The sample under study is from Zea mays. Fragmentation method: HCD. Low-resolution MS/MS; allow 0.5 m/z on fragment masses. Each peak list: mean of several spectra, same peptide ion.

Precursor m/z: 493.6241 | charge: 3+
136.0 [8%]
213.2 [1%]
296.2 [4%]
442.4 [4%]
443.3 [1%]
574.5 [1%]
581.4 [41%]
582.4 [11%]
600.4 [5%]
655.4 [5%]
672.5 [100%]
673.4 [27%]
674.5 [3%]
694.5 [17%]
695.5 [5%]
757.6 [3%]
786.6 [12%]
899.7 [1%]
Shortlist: {"RTVLSDLITVYAK": "90%"}
Calculated monoisotopic mass: 1477.8504 Da; Bonds covered: 3 of 12; Source protein: DEAD-box ATP-dependent RNA helicase 3B, chloroplastic (RH3B, A0A1D6LAB7); Location: 322-334; Protein's organism: Zea mays; Residues the ladder does not order: R1-D6, T9-K13
What each peak is:
581.4: y5
694.5: y6
672.5: b6
655.4: b6-NH3
442.4: a4
757.6: a7
136.0: imm(Y)
582.4: y5 13C
673.4: b6 13C
695.5: y6 13C